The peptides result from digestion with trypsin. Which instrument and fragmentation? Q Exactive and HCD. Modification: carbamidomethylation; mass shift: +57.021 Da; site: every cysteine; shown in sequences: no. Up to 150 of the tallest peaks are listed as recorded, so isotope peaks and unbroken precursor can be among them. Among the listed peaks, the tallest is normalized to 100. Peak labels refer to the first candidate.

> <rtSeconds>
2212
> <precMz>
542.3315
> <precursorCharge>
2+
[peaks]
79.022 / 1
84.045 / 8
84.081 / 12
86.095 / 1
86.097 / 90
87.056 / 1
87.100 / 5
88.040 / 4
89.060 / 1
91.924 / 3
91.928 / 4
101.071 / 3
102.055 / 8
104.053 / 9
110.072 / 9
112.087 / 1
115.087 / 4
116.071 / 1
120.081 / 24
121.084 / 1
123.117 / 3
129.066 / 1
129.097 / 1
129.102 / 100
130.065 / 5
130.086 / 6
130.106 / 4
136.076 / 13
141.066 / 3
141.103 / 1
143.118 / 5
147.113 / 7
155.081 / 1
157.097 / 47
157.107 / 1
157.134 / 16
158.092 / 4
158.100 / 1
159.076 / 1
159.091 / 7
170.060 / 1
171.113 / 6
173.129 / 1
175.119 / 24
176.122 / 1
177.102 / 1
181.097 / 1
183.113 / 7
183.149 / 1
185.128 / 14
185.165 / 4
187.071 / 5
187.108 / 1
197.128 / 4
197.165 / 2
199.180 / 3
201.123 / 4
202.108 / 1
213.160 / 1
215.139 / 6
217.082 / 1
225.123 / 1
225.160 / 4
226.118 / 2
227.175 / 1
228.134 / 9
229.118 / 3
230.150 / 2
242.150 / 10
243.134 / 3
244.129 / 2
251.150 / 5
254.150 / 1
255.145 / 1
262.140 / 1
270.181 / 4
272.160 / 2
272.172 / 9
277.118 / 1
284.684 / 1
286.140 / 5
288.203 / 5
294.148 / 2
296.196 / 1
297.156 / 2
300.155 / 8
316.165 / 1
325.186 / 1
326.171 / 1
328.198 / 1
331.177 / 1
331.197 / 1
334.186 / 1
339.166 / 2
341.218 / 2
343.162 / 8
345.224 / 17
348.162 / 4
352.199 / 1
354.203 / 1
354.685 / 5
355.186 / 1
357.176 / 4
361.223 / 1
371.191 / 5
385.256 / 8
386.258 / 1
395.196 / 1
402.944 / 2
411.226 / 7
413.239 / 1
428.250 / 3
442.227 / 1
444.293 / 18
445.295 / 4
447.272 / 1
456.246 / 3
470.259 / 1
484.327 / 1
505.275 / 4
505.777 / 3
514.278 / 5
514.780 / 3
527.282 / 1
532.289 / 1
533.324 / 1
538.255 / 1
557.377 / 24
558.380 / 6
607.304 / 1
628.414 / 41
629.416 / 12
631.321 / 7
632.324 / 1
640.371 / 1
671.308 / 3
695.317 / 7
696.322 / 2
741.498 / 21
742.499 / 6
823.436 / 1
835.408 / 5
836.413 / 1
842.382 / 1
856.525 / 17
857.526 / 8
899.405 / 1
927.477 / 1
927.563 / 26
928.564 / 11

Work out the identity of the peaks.
y1 at 175.12 | y2 at 288.20 | y3 at 345.22 | y4 at 444.29 | y5 at 557.38 | y6 at 628.41 | y7 at 741.50 | b2 at 229.12 | b3 at 343.16 | b4 at 456.25 | b5 at 527.28 | b6 at 640.37 | y1-H2O at 157.11 | y1-NH3 at 158.09 | y3-NH3 at 328.20 | a2 at 201.12 | a4 at 428.25 | prec-H2O²⁺ at 533.32 | internal IVG at 270.18 | internal ENL-H2O at 339.17 | internal AIVG at 341.22 | internal ENL at 357.18 | immonium E-H2O at 84.05 | immonium L/I at 86.10 | immonium N at 87.06 | immonium E at 102.06 | immonium R-NH3 at 112.09 | immonium L/I+i at 87.10 | y1+i at 176.12 | y4+i at 445.30 | y5+i at 558.38 | y6+i at 629.42 | y7+i at 742.50

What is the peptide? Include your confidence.
VENLAIVGIR
Certainty: near certain

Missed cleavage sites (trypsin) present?
None were missed.